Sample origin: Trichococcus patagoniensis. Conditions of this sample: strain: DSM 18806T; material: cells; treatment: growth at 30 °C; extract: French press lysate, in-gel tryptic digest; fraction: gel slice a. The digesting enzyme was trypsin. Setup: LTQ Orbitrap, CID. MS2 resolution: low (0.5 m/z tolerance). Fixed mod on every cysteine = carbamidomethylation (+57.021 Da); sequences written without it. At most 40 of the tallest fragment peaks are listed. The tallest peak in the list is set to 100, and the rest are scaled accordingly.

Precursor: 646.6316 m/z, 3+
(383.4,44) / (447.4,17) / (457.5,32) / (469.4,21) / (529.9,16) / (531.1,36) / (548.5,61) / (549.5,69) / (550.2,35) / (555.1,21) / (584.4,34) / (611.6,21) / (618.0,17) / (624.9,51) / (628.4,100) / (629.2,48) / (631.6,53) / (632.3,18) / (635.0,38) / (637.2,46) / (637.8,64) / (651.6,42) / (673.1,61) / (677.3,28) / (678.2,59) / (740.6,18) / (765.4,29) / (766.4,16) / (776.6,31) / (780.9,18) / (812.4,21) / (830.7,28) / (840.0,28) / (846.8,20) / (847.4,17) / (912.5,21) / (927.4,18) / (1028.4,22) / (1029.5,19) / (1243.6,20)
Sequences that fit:
1. KTHNQGVFDAYT(fo)PEM(ox)R - 40%
Observed mass: 1936.873 Da
Assignments:
(383.4,44) (b7²⁺) / (447.4,17) (none) / (457.5,32) (none) / (469.4,21) (none) / (529.9,16) (none) / (531.1,36) (none) / (548.5,61) (y4) / (549.5,69) (none) / (550.2,35) (none) / (555.1,21) (none) / (584.4,34) (none) / (611.6,21) (none) / (618.0,17) (none) / (624.9,51) (none) / (628.4,100) (none) / (629.2,48) (none) / (631.6,53) (b11²⁺) / (632.3,18) (none) / (635.0,38) (none) / (637.2,46) (y10²⁺) / (637.8,64) (none) / (651.6,42) (none) / (673.1,61) (none) / (677.3,28) (y5) / (678.2,59) (none) / (740.6,18) (none) / (765.4,29) (b7) / (766.4,16) (b7+i) / (776.6,31) (none) / (780.9,18) (none) / (812.4,21) (none) / (830.7,28) (none) / (840.0,28) (none) / (846.8,20) (none) / (847.4,17) (none) / (912.5,21) (b8) / (927.4,18) (none) / (1028.4,22) (none) / (1029.5,19) (none) / (1243.6,20) (b11-H2O)